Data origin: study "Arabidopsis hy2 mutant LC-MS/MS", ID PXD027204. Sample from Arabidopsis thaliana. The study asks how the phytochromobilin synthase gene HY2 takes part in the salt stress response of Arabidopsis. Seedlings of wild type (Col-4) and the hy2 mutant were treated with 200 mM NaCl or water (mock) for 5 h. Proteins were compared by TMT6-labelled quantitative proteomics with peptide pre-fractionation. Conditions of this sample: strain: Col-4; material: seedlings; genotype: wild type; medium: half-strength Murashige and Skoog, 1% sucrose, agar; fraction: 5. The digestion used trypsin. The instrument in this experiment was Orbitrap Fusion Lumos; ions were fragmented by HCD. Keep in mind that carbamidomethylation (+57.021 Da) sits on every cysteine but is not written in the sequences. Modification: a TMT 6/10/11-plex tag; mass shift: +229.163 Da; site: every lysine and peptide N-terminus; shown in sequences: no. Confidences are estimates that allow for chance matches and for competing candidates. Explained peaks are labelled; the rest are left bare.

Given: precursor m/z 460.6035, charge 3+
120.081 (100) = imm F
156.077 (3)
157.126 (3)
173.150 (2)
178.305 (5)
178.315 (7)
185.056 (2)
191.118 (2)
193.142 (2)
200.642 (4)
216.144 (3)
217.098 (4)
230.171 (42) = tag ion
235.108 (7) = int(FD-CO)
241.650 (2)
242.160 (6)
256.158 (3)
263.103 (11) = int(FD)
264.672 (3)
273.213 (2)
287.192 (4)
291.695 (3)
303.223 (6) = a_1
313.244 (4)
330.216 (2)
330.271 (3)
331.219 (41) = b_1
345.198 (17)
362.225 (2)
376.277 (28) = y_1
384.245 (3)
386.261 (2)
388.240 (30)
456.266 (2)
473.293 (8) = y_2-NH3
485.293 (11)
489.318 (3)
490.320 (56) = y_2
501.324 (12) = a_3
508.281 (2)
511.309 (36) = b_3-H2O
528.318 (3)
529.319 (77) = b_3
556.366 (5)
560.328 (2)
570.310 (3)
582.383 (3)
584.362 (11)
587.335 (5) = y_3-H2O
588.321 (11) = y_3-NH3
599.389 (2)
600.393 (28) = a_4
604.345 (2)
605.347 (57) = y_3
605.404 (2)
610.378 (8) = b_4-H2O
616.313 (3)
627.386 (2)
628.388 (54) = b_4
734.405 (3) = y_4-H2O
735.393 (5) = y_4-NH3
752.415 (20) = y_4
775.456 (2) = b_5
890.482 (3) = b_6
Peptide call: TPTVFDNK [confident]
Chemical formula: C57[13C]8H104N12[15N]2O18
Mass error: +1.8 ppm
Bond coverage: 6 of 7
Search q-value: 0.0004
Precursor neutral mass: 1378.789 Da
Order not shown by the fragments: P2-T3